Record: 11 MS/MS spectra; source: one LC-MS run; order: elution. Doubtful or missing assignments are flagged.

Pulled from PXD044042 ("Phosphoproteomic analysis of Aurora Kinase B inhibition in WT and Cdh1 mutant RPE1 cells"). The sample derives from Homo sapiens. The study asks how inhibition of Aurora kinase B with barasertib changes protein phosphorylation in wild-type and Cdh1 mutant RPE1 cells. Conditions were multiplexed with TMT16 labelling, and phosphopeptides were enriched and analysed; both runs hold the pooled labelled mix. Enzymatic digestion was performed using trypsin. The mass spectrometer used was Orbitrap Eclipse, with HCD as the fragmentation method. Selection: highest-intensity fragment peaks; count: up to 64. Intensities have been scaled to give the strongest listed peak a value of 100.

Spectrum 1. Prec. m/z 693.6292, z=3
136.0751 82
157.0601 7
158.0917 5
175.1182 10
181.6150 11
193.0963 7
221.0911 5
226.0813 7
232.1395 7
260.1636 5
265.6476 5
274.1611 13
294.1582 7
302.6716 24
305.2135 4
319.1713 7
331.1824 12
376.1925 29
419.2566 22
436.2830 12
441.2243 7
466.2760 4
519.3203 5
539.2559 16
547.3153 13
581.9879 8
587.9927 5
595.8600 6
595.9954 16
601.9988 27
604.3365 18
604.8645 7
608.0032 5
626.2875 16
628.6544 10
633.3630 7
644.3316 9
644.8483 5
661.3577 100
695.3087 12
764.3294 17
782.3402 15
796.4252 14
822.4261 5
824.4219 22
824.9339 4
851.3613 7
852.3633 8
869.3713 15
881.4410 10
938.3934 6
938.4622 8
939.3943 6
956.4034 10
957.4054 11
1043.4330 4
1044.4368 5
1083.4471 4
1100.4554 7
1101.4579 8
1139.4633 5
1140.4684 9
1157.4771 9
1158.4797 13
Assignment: (tmtpro)-NQGGYGGSSSSS(ph)SYGSGR
Confidence: 0.85
Other contenders: (tmtpro)-NQGGYGGSSSS(ph)SSYGSGR (prob. 0.05)
Intensity explained: 64% | Backbone bonds with an ion: 13 of 17 | Measured neutral mass: 2077.866 Da
Peak identities for the first candidate:
136.0751 → imm. Y
158.0917 → y1-NH3+
175.1182 → y1+
193.0963 → GY-CO internal
221.0911 → GY internal
232.1395 → y2+
305.2135 → tag ion
319.1713 → y3+
376.1925 → y4+
419.2566 → b1+
519.3203 → a2+
539.2559 → y5+
547.3153 → b2+
604.3365 → b3+
626.2875 → y6+
633.3630 → a4+
644.3316 → b4-NH3+
661.3577 → b4+
695.3087 → y7-H3PO4+
782.3402 → y8-H3PO4+
796.4252 → a5+
824.4219 → b5+
869.3713 → y9-H3PO4+
881.4410 → b6+
938.4622 → b7+
956.4034 → y10-H3PO4+
957.4054 → y10-H3PO4+ 13C
1043.4330 → y11-H3PO4+
1044.4368 → y11-H3PO4+ 13C
1100.4554 → y12-H3PO4+
1101.4579 → y12-H3PO4+ 13C
1157.4771 → y13-H3PO4+

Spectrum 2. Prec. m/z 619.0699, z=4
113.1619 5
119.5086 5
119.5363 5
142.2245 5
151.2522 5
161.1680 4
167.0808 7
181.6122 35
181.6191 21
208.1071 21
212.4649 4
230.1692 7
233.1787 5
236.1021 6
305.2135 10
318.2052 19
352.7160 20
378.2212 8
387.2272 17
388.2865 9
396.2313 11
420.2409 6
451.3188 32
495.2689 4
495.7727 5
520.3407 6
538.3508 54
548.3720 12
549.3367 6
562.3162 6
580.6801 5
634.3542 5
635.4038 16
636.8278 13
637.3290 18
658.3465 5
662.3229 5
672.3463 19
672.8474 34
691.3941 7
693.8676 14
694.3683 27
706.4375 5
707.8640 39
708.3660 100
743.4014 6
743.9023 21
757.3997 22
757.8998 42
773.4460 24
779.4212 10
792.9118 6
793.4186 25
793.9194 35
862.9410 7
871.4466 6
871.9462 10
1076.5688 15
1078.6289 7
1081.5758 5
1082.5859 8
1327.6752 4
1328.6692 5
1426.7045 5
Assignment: (tmtpro)-GEAAAERPGEAAVASS(ph)PSK(tmtpro)
Confidence: 0.98
Intensity explained: 32% | Backbone bonds with an ion: 10 of 18 | Measured neutral mass: 2472.250 Da
Peak identities:
305.2135 → tag ion
318.2052 → y3++
352.7160 → y4-H3PO4++
396.2313 → y5-H3PO4++
451.3188 → y1+
495.2689 → b7++
495.7727 → b7++ 13C
520.3407 → y2-H2O+
538.3508 → y2+
562.3162 → b3+
635.4038 → y3+
636.8278 → b10++
637.3290 → b10++ 13C
672.3463 → b11++
707.8640 → b12++
757.3997 → b13++
792.9118 → b14++

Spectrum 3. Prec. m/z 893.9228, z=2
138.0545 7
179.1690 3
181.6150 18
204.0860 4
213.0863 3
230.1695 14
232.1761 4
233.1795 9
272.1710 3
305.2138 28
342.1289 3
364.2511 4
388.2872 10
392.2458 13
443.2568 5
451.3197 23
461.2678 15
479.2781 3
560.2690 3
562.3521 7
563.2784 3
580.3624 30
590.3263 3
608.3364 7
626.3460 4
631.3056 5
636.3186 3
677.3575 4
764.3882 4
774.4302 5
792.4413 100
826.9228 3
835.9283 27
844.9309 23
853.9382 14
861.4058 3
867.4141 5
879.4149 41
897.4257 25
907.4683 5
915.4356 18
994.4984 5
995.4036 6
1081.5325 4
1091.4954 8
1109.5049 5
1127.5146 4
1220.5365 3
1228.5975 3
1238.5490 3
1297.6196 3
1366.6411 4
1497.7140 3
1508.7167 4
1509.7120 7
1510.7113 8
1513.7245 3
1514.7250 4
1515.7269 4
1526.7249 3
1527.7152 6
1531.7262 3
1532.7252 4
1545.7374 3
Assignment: (tmtpro)-SS(ph)FSSDPDEK(tmtpro)
Confidence: 0.65
Other contenders: (tmtpro)-SSFS(ph)SDPDEK(tmtpro) (prob. 0.30)
Measured neutral mass: 1785.831 Da
Peak identities for the first candidate:
213.0863 → DP internal
305.2138 → tag ion
342.1289 → PDE internal
364.2511 → a1+
392.2458 → b1+
451.3197 → y1+
461.2678 → b2-H3PO4+
562.3521 → y2-H2O+
580.3624 → y2+
608.3364 → b3-H3PO4+
774.4302 → y4-H2O+
792.4413 → y4+
844.9309 → parent-H3PO4++
897.4257 → b6-H3PO4+
907.4683 → y5+
994.4984 → y6+
995.4036 → b6+
1081.5325 → y7+
1109.5049 → b8-H3PO4+
1228.5975 → y8+
1238.5490 → b9-H3PO4+
1297.6196 → y9-H3PO4+

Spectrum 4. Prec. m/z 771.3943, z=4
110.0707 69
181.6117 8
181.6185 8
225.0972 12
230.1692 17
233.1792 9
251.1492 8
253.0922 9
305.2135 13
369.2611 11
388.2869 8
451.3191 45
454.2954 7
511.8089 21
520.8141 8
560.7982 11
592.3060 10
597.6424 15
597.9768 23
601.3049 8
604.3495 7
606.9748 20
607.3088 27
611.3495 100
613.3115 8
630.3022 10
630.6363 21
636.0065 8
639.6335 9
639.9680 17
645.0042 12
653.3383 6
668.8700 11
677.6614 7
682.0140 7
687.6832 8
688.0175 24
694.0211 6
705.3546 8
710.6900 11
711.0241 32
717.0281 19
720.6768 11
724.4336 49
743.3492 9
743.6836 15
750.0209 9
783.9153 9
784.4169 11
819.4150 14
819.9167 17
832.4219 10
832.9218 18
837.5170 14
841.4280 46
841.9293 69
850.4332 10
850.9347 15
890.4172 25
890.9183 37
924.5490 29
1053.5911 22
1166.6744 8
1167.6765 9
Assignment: (tmtpro)-K(tmtpro)TS(ph)DANETEDHLESLIC(cam)K(tmtpro)
Confidence: 0.75
Other contenders: (tmtpro)-K(tmtpro)T(ph)SDANETEDHLESLIC(cam)K(tmtpro) (prob. 0.25)
Measured neutral mass: 3081.548 Da
Peak identities for the first candidate:
110.0707 → imm. H
225.0972 → DH-CO internal
251.1492 → HL internal
253.0922 → DH internal
305.2135 → tag ion
369.2611 → b1++
451.3191 → y1+
454.2954 → b3-H3PO4++
511.8089 → b4-H3PO4++
560.7982 → b4++
604.3495 → b6-H3PO4++
611.3495 → y2+
639.6335 → b11+++
639.9680 → b11+++ 13C
653.3383 → b6++
668.8700 → b7-H3PO4++
724.4336 → y3+
783.9153 → b9-H3PO4++
784.4169 → b9-H3PO4++ 13C
837.5170 → y4+
841.4280 → b10-H3PO4++
841.9293 → b10-H3PO4++ 13C
890.4172 → b10++
890.9183 → b10++ 13C
924.5490 → y5+
1053.5911 → y6+
1166.6744 → y7+
1167.6765 → y7+ 13C

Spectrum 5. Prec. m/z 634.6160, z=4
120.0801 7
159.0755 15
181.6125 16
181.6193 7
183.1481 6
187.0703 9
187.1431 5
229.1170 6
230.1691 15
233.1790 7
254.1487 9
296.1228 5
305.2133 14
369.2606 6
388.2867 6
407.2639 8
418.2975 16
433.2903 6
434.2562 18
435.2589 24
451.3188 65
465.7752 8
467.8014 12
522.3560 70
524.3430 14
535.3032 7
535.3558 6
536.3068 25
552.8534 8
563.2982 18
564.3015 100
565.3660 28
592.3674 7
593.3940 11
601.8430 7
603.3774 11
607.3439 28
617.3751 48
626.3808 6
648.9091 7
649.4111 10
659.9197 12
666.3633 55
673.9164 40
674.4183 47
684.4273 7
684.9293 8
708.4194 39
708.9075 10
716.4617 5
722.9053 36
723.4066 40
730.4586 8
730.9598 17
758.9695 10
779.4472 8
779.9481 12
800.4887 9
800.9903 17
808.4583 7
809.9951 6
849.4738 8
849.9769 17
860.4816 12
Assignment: (tmtpro)-LFPDT(ph)PLALDANK(tmtpro)K(tmtpro)
Confidence: 0.90
Intensity explained: 16% | Backbone bonds with an ion: 6 of 13 | Measured neutral mass: 2534.435 Da
Peak identities:
120.0801 → imm. F
305.2133 → tag ion
418.2975 → b1+
451.3188 → y1+
565.3660 → b2+
592.3674 → y5++
648.9091 → y6++
649.4111 → y6++ 13C
684.4273 → y7++
684.9293 → y7++ 13C
860.4816 → b5-H3PO4+

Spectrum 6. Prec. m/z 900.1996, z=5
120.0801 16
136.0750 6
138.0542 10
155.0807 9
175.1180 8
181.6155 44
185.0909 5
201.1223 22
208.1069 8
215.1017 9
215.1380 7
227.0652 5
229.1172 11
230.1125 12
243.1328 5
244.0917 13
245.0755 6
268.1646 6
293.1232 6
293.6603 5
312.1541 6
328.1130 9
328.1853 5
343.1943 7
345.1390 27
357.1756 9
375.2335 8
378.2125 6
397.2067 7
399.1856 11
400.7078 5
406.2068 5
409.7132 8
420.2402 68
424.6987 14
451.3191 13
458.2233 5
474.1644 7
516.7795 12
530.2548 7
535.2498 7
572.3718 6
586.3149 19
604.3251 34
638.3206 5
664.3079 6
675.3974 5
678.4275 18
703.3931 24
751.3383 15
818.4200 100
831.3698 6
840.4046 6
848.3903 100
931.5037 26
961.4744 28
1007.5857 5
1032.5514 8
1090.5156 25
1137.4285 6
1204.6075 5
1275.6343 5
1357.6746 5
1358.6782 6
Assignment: (tmtpro)-DPSVDITQDLVDESEEERFDDM(ox)SS(ph)PGLELPSC(cam)ELSR
Confidence: 0.55
Other contenders: (tmtpro)-DPSVDITQDLVDESEEERFDDM(ox)S(ph)SPGLELPSC(cam)ELSR (prob. 0.20); (tmtpro)-DPSVDITQDLVDES(ph)EEERFDDM(ox)SSPGLELPSC(cam)ELSR (prob. 0.15)
Measured neutral mass: 4495.962 Da
Peak identities for the first candidate:
120.0801 → imm. F
155.0807 → PG internal
175.1180 → y1+
185.0909 → PS internal
201.1223 → LS internal
215.1017 → VD internal
215.1380 → IT internal
227.0652 → DE-H2O internal
229.1172 → DI internal
230.1125 → TQ internal
243.1328 → LE internal
244.0917 → QD internal
245.0755 → DE internal
268.1646 → PGL internal
328.1853 → VDI internal
343.1943 → ITQ internal
345.1390 → TQD internal
357.1756 → QDL internal
375.2335 → y3+
397.2067 → PGLE internal
399.1856 → PSVD internal
420.2402 → b1+
424.6987 → y7++
458.2233 → DITQ internal
474.1644 → PSC(cam)E internal
586.3149 → b3-H2O+
604.3251 → b3+
664.3079 → y5+
675.3974 → a4+
703.3931 → b4+
751.3383 → y6+
818.4200 → b5+
831.3698 → y7-NH3+
848.3903 → y7+
931.5037 → b6+
961.4744 → y8+
1032.5514 → b7+
1090.5156 → y9+
1275.6343 → b9+
1357.6746 → y12+
1358.6782 → y12+ 13C

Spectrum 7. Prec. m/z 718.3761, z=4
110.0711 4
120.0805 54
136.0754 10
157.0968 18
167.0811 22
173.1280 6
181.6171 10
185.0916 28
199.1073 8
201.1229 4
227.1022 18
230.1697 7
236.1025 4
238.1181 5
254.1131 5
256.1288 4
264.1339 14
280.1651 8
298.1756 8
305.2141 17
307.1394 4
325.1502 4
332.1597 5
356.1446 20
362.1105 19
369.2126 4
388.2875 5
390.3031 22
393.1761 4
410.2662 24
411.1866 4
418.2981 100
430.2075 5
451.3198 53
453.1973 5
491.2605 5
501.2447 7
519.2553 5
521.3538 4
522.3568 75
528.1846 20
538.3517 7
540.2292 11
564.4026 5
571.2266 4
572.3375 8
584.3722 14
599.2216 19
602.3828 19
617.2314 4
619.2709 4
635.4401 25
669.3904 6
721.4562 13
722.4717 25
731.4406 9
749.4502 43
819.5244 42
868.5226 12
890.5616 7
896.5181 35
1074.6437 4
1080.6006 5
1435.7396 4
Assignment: (tmtpro)-IPSFFPSPEEPPS(ph)PSAPSIAK(tmtpro)
Confidence: 0.98
Intensity explained: 84% | Backbone bonds with an ion: 13 of 20 | Measured neutral mass: 2869.475 Da
Peak identities:
120.0805 → imm. F
157.0968 → PS-CO internal
167.0811 → PS-H2O internal
173.1280 → SI-CO internal
185.0916 → PS internal
199.1073 → PE-CO internal
201.1229 → SI internal
227.1022 → PE internal
238.1181 → PSA-H2O internal
256.1288 → PSA internal
280.1651 → PSI-H2O internal
298.1756 → PSI internal
305.2141 → tag ion
332.1597 → PSF internal
356.1446 → PEE internal
362.1105 → PPS(ph) internal
369.2126 → APSI internal
390.3031 → a1+
410.2662 → y5++
411.1866 → PSPE internal
418.2981 → b1+
451.3198 → y1+
453.1973 → PEEP internal
522.3568 → y2+
540.2292 → PSPEE internal
572.3375 → y9-H3PO4++
584.3722 → b3-H2O+
602.3828 → b3+
617.2314 → PPS(ph)PSA internal
635.4401 → y3+
669.3904 → y11-H3PO4++
721.4562 → a4+
722.4717 → y4+
731.4406 → b4-H2O+
749.4502 → b4+
819.5244 → y5+
868.5226 → a5+
890.5616 → y6+
896.5181 → b5+
1074.6437 → y8+
1080.6006 → b7+
1435.7396 → b10+

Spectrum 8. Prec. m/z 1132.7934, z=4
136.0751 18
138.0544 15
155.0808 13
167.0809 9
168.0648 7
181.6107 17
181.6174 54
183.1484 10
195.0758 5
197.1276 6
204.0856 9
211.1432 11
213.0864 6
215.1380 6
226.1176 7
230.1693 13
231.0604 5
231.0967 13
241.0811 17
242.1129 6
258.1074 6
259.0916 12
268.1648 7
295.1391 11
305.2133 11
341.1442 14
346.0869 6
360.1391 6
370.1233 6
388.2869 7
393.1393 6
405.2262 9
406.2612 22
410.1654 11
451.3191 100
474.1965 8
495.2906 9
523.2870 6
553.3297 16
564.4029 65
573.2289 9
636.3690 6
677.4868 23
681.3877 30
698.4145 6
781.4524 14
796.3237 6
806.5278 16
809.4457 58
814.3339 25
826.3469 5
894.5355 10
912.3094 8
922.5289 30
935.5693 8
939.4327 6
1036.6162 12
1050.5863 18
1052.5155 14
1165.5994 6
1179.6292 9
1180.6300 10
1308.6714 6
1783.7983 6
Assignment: (tmtpro)-TFQQIQEEEDDDYPGSYS(ph)PQDPSAGPLLTEELIK(tmtpro)
Confidence: 0.55
Other contenders: (tmtpro)-TFQQIQEEEDDDYPGS(ph)YSPQDPSAGPLLTEELIK(tmtpro) (prob. 0.15); (tmtpro)-TFQQIQEEEDDDYPGSYSPQDPS(ph)AGPLLTEELIK(tmtpro) (prob. 0.10); (tmtpro)-TFQQIQEEEDDDY(ph)PGSYSPQDPSAGPLLTEELIK(tmtpro) (prob. 0.05); none of these (prob. 0.15)
Measured neutral mass: 4527.144 Da
Peak identities for the first candidate:
136.0751 → imm. Y
155.0808 → PG internal
183.1484 → PL-CO internal
197.1276 → LT-H2O internal
211.1432 → PL internal
213.0864 → DP internal
215.1380 → LT internal
226.1176 → PQ internal
231.0604 → DD internal
231.0967 → TE internal
241.0811 → EE-H2O internal
242.1129 → PGS internal
258.1074 → QE internal
259.0916 → EE internal
268.1648 → GPL internal
305.2133 → tag ion
341.1442 → PQD internal
346.0869 → DDD internal
360.1391 → TEE internal
406.2612 → b1+
451.3191 → y1+
523.2870 → PSAGPL internal
553.3297 → b2+
564.4029 → y2+
677.4868 → y3+
681.3877 → b3+
781.4524 → a4+
806.5278 → y4+
809.4457 → b4+
894.5355 → a5+
922.5289 → b5+
935.5693 → y5+
1036.6162 → y6+
1050.5863 → b6+
1179.6292 → b7+
1180.6300 → b7+ 13C
1308.6714 → b8+

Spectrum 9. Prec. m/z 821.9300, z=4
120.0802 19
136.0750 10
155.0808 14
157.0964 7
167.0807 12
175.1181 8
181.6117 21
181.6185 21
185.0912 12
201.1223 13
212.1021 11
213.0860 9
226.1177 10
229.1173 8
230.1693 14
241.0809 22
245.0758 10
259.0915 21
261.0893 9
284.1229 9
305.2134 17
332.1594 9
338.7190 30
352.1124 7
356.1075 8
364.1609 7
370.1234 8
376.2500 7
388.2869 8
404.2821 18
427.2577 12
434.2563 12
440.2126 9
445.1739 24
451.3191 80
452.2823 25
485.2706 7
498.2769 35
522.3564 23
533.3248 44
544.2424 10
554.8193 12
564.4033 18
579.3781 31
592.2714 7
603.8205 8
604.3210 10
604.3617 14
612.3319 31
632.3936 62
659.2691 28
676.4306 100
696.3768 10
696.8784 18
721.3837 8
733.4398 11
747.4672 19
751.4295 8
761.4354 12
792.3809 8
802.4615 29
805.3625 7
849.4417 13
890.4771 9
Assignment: (tmtpro)-VEVTS(ph)PNLDVSLPSMEVDIQAPGAK(tmtpro)
Confidence: 0.85
Other contenders: none of these (prob. 0.15)
Intensity explained: 48% | Backbone bonds with an ion: 9 of 24 | Measured neutral mass: 3283.691 Da
Peak identities:
226.1177 → APG internal
305.2134 → tag ion
338.7190 → y4++
404.2821 → b1+
440.2126 → PNLD internal
445.1739 → PSME internal
451.3191 → y1+
522.3564 → y2+
533.3248 → b2+
544.2424 → PSMEV internal
579.3781 → y3+
632.3936 → b3+
659.2691 → PSMEVD internal
676.4306 → y4+
733.4398 → b4+
747.4672 → y5+
802.4615 → b5-H3PO4+

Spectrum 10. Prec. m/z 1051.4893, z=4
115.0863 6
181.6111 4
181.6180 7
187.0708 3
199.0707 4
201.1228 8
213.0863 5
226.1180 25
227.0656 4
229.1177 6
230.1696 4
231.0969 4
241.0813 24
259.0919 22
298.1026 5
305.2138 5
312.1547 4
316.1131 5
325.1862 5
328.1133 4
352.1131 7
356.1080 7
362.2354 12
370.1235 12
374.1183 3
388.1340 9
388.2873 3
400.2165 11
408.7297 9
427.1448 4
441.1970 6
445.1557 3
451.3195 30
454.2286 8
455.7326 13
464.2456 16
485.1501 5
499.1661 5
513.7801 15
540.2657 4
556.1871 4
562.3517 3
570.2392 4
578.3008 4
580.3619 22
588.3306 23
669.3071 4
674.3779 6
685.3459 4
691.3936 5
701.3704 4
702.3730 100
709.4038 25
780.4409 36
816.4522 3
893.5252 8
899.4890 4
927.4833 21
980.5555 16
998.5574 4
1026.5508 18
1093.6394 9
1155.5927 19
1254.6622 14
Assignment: (tmtpro)-GPENPQVEVLS(ph)EEEGEEEEEEEDILSLAEEK(tmtpro)
Confidence: 0.90
Intensity explained: 77% | Backbone bonds with an ion: 14 of 30 | Measured neutral mass: 4201.928 Da
Peak identities:
187.0708 → EG internal
201.1228 → LS internal
226.1180 → PQ internal
229.1177 → VE internal
231.0969 → EE-CO internal
241.0813 → EE-H2O internal
259.0919 → EE internal
298.1026 → EEG-H2O internal
305.2138 → tag ion
316.1131 → EEG internal
325.1862 → PQV internal
356.1080 → EED-H2O internal
362.2354 → b1+
370.1235 → EEE-H2O internal
374.1183 → EED internal
388.1340 → EEE internal
445.1557 → EEEG internal
451.3195 → y1+
454.2286 → PQVE internal
562.3517 → y2-H2O+
580.3619 → y2+
588.3306 → b3+
674.3779 → a4+
685.3459 → b4-NH3+
691.3936 → y3-H2O+
702.3730 → b4+
709.4038 → y3+
780.4409 → y4+
893.5252 → y5+
899.4890 → a6+
927.4833 → b6+
980.5555 → y6+
998.5574 → a7+
1026.5508 → b7+
1093.6394 → y7+
1155.5927 → b8+
1254.6622 → b9+

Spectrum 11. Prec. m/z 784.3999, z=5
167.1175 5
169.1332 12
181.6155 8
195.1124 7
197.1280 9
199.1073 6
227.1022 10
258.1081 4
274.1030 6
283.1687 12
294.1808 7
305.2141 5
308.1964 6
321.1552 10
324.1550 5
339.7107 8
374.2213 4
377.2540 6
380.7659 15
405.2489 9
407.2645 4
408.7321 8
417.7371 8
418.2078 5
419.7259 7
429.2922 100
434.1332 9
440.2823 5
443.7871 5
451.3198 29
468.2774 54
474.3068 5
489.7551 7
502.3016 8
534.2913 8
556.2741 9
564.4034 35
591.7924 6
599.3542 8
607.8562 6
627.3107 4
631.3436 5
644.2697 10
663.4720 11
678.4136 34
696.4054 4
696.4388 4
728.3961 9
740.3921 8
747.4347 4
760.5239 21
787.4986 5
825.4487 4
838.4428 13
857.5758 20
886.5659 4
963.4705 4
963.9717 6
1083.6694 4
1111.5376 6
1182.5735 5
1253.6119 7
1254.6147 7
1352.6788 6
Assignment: (tmtpro)-YPLC(cam)SADAAVSTT(ph)PPGS(ph)PPPPPPLPEPPVLK(tmtpro)
Confidence: 0.45
Other contenders: (tmtpro)-YPLC(cam)SADAAVS(ph)TTPPGS(ph)PPPPPPLPEPPVLK(tmtpro) (prob. 0.15); (tmtpro)-YPLC(cam)SADAAVS(ph)TT(ph)PPGSPPPPPPLPEPPVLK(tmtpro) (prob. 0.10); (tmtpro)-YPLC(cam)SADAAVST(ph)TPPGS(ph)PPPPPPLPEPPVLK(tmtpro) (prob. 0.10); none of these (prob. 0.20)
Measured neutral mass: 3916.963 Da
Peak identities for the first candidate:
167.1175 → PP-CO internal
169.1332 → PV-CO internal
195.1124 → PP internal
197.1280 → PV internal
199.1073 → PE-CO internal
227.1022 → PE internal
258.1081 → ADA internal
274.1030 → SAD internal
294.1808 → PPV internal
305.2141 → tag ion
308.1964 → PPL internal
324.1550 → PEP internal
380.7659 → y4++
405.2489 → PPPL internal
407.2645 → PPVL internal
429.2922 → y5++
434.1332 → C(cam)SAD internal
440.2823 → a1+
451.3198 → y1+
468.2774 → b1+
502.3016 → PPPPL internal
534.2913 → PPLPE internal
564.4034 → y2+
599.3542 → PPPPPL internal
631.3436 → PPPLPE internal
644.2697 → PLC(cam)SAD internal
663.4720 → y3+
678.4136 → b3+
760.5239 → y4+
838.4428 → b4+
857.5758 → y5+
1083.6694 → y7+
1111.5376 → b7+
1182.5735 → b8+
1253.6119 → b9+
1254.6147 → b9+ 13C
1352.6788 → b10+